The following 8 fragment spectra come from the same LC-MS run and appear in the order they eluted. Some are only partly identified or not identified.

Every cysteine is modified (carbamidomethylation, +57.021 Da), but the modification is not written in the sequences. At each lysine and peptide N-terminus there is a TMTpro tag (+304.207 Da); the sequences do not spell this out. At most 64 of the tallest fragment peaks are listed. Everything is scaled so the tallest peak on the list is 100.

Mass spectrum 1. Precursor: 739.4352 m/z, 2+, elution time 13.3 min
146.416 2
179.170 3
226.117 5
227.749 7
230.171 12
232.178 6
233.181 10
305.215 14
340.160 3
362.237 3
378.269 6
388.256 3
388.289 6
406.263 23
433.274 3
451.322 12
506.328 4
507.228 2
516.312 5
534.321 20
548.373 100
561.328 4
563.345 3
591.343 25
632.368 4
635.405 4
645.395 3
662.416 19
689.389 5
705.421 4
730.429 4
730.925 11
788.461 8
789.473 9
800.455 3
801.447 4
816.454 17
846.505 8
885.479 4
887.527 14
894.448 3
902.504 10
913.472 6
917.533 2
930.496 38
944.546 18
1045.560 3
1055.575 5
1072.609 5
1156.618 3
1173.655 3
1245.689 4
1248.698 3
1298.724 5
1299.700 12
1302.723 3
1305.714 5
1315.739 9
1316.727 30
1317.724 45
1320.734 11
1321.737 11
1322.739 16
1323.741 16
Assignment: QQAGPGSPK
Match probability: 75%
Interpreted peaks: 226.117 internal AGP, 305.215 tag ion, 433.274 b1, 451.322 y1, 548.373 y2, 561.328 b2, 632.368 b3, 635.405 y3, 689.389 b4, 730.429 precursor-H2O 2+, 730.925 precursor-NH3 2+, 789.473 y5, 846.505 y6, 902.504 a7, 913.472 b7-NH3, 917.533 y7, 930.496 b7

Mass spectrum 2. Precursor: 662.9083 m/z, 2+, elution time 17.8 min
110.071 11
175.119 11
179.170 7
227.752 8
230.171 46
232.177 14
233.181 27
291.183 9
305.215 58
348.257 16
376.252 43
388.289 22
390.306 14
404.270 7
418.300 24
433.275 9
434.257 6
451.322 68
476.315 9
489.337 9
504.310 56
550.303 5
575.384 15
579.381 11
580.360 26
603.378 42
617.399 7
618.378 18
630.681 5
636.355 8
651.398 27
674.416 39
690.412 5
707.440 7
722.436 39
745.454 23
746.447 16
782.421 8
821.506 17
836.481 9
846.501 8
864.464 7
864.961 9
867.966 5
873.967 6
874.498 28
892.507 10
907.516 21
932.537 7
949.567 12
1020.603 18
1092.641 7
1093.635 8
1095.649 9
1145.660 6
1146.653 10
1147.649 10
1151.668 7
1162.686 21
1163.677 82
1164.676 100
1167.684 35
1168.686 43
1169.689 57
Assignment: AQVAAEK
Match probability: 99%
Molecular formula: C46[13C]14H103N11[15N]4O17
Calculated monoisotopic mass: 1323.8007 Da
Error: +1.0 ppm
Bond coverage: 6 of 6
Interpreted peaks: 305.215 tag ion, 348.257 a1, 376.252 b1, 451.322 y1, 476.315 a2, 504.310 b2, 575.384 a3, 580.360 y2, 603.378 b3, 651.398 y3, 674.416 b4, 722.436 y4, 745.454 b5, 821.506 y5, 846.501 a6, 874.498 b6, 932.537 y6-NH3, 949.567 y6

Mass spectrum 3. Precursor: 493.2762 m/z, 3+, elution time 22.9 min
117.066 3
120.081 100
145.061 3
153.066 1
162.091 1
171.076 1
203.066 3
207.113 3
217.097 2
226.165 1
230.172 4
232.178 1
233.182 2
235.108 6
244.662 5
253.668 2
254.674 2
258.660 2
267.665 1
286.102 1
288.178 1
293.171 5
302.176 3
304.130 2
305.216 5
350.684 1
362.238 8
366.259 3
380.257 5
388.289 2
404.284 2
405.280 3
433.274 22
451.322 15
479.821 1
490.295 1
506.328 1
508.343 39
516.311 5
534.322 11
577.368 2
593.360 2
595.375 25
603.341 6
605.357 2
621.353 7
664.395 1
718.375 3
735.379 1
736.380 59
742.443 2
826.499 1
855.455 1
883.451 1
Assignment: GATSDFSGK
Match probability: 99%
Molecular formula: C52[13C]14H106N12[15N]4O21
Calculated monoisotopic mass: 1476.8070 Da
Error: -0.1 ppm
Bond coverage: 8 of 8
Interpreted peaks: 117.066 internal SG-CO, 120.081 imm(F), 145.061 internal SG, 203.066 internal SD, 207.113 internal FS-CO, 217.097 internal FS-H2O, 226.165 y1 2+, 235.108 internal FS, 254.674 y2 2+, 305.216 tag ion, 362.238 b1, 405.280 a2, 433.274 b2, 451.322 y1, 506.328 a3, 508.343 y2, 516.311 b3-H2O, 534.322 b3, 577.368 y3-H2O, 593.360 a4, 595.375 y3, 603.341 b4-H2O, 621.353 b4, 718.375 b5-H2O, 736.380 b5, 742.443 y4, 855.455 a6, 883.451 b6

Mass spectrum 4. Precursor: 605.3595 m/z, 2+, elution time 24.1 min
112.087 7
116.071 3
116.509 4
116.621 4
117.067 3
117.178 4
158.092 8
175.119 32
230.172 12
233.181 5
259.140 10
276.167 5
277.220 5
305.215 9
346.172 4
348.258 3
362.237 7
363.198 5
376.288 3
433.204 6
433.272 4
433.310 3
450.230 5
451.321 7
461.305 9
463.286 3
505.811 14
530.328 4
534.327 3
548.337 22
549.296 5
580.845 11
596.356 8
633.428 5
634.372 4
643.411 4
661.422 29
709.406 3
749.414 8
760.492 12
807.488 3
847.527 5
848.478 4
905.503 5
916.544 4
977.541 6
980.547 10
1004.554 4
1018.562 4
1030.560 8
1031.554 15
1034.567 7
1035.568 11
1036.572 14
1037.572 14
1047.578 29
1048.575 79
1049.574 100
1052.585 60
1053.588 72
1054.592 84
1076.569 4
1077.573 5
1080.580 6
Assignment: GVSIVSSTR
Match probability: 99%
Molecular formula: C45[13C]7H93N13[15N]2O17
Calculated monoisotopic mass: 1208.7049 Da
Error: -0.4 ppm
Bond coverage: 8 of 8
Interpreted peaks: 112.087 imm(R-NH3), 158.092 y1-NH3, 175.119 y1, 259.140 y2-NH3, 276.167 y2, 305.215 tag ion, 346.172 y3-NH3, 362.237 b1, 363.198 y3, 433.204 y4-NH3, 433.310 a2, 450.230 y4, 461.305 b2, 530.328 b3-H2O, 548.337 b3, 549.296 y5, 596.356 precursor-H2O 2+, 633.428 a4, 643.411 b4-H2O, 661.422 b4, 749.414 y7, 760.492 b5, 847.527 b6, 848.478 y8, 916.544 b7-H2O

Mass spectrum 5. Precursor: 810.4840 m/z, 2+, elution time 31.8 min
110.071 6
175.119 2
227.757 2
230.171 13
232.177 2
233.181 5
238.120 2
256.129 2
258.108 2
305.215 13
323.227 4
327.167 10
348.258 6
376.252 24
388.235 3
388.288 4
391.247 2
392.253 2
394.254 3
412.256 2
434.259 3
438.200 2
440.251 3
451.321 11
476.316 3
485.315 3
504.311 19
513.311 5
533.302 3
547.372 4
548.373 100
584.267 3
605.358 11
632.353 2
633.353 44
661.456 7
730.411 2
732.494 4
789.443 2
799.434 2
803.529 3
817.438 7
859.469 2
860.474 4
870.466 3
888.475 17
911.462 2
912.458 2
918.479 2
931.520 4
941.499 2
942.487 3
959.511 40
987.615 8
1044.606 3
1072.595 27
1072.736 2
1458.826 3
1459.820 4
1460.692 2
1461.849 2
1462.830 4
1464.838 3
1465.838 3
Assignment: AQEPSAAIPK
Match probability: 99%
Molecular formula: C60[13C]14H124N14[15N]4O21
Calculated monoisotopic mass: 1618.9540 Da
Error: -0.3 ppm
Bond coverage: 9 of 9
Interpreted peaks: 238.120 internal PSA-H2O, 256.129 internal PSA, 258.108 internal QE, 305.215 tag ion, 327.167 internal PSAA, 348.258 a1, 376.252 b1, 440.251 internal PSAAI, 451.321 y1, 476.316 a2, 504.311 b2, 548.373 y2, 605.358 a3, 633.353 b3, 661.456 y3, 730.411 b4, 732.494 y4, 789.443 a5, 799.434 b5-H2O, 803.529 y5, 817.438 b5, 860.474 a6, 870.466 b6-H2O, 888.475 b6, 931.520 a7, 941.499 b7-H2O, 942.487 b7-NH3, 959.511 b7, 987.615 y7, 1044.606 a8, 1072.595 b8

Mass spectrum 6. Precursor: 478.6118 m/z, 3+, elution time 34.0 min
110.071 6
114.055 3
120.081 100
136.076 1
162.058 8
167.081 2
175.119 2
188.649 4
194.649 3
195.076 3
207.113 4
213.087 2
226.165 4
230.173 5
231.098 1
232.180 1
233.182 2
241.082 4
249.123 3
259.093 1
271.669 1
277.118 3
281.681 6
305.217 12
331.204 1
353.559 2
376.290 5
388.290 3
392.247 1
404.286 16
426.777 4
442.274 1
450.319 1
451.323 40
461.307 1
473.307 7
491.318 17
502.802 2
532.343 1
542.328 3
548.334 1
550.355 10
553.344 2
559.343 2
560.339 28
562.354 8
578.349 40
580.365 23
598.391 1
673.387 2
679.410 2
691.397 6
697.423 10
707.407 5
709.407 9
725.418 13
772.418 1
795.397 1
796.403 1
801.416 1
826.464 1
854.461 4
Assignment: VSSFEEK
Match probability: 98%
Molecular formula: C52[13C]14H106N10[15N]4O20
Calculated monoisotopic mass: 1432.8059 Da
Error: +5.3 ppm
Bond coverage: 6 of 6
Interpreted peaks: 120.081 imm(F), 226.165 y1 2+, 231.098 internal EE-CO, 241.082 internal EE-H2O, 249.123 internal FE-CO, 259.093 internal EE, 277.118 internal FE, 281.681 y2-H2O 2+, 305.217 tag ion, 376.290 a1, 404.286 b1, 451.323 y1, 473.307 b2-H2O, 491.318 b2, 550.355 a3, 560.339 b3-H2O, 562.354 y2-H2O, 578.349 b3, 580.365 y2, 691.397 y3-H2O, 697.423 a4, 707.407 b4-H2O, 709.407 y3, 725.418 b4, 826.464 a5, 854.461 b5

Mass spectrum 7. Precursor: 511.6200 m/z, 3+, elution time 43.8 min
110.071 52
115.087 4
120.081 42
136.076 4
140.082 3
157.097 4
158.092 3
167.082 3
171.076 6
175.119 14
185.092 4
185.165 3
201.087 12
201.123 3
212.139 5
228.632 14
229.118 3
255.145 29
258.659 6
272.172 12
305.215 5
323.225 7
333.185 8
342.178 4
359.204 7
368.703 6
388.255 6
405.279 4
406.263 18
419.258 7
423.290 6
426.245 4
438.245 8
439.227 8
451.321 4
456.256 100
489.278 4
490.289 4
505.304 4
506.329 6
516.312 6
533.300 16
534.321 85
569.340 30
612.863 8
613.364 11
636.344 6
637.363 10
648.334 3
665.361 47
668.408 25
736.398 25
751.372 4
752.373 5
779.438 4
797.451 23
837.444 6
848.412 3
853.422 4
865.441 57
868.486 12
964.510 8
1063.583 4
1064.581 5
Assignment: TQMAEVLPSPR
Match probability: 99%
Molecular formula: C60[13C]7H114N16[15N]2O20S
Calculated monoisotopic mass: 1531.8353 Da
Error: +1.9 ppm
Bond coverage: 10 of 10
Interpreted peaks: 157.097 internal PS-CO, 158.092 y1-NH3, 167.082 internal PS-H2O, 175.119 y1, 185.092 internal PS, 201.087 internal AE, 201.123 internal EV-CO, 228.632 y4 2+, 229.118 internal EV, 255.145 y2-NH3, 272.172 y2, 305.215 tag ion, 342.178 y3-NH3, 359.204 y3, 406.263 b1, 438.245 y4-H2O, 439.227 y4-NH3, 456.256 y4, 506.329 a2, 516.312 b2-H2O, 534.321 b2, 569.340 y5, 637.363 a3, 648.334 b3-NH3, 665.361 b3, 668.408 y6, 736.398 b4, 779.438 y7-H2O, 797.451 y7, 837.444 a5, 848.412 b5-NH3, 865.441 b5, 868.486 y8, 964.510 b6

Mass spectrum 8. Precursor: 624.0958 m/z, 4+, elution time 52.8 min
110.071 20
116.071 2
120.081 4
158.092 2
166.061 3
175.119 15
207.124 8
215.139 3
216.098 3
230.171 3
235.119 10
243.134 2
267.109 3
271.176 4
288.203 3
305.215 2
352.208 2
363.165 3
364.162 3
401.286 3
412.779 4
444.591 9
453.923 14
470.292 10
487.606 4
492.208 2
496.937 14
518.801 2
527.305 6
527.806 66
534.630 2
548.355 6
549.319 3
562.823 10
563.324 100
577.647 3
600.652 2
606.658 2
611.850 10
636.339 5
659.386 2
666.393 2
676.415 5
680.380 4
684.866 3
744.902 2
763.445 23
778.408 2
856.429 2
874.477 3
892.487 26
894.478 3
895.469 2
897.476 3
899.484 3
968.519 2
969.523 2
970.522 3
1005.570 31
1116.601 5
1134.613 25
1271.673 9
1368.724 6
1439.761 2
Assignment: SKDDAPHELESQFILR
Match probability: 99%
Molecular formula: C98[13C]14H179N25[15N]4O34
Calculated monoisotopic mass: 2492.3520 Da
Error: +0.8 ppm
Bond coverage: 14 of 15
Interpreted peaks: 110.071 imm(H), 120.081 imm(F), 158.092 y1-NH3, 175.119 y1, 207.124 internal PH-CO, 215.139 internal EL-CO, 216.098 internal SQ, 235.119 internal PH, 243.134 internal EL, 267.109 internal HE, 271.176 y2-NH3, 288.203 y2, 305.215 tag ion, 363.165 internal SQF, 364.162 internal PHE, 401.286 y3, 412.779 b2 2+, 453.923 b7 3+, 470.292 b3 2+, 492.208 internal ESQF, 496.937 b8 3+, 518.801 b4-H2O 2+, 527.806 b4 2+, 534.630 b9 3+, 548.355 y4, 563.324 b5 2+, 577.647 b10 3+, 606.658 b11 3+, 611.850 b6 2+, 636.339 y10 2+, 659.386 y5-NH3, 676.415 y5, 680.380 b7 2+, 684.866 y11 2+, 744.902 b8 2+, 763.445 y6, 874.477 y7-H2O, 892.487 y7, 1005.570 y8, 1116.601 y9-H2O, 1134.613 y9, 1271.673 y10, 1368.724 y11, 1439.761 y12

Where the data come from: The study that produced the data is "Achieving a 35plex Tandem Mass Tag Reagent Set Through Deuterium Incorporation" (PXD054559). The analysed material came from Homo sapiens. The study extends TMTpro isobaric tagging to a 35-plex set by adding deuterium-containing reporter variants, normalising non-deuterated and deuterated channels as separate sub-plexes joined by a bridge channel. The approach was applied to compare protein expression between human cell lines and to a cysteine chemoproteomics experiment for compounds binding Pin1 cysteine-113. Protein cleavage by trypsin. These are HCD spectra.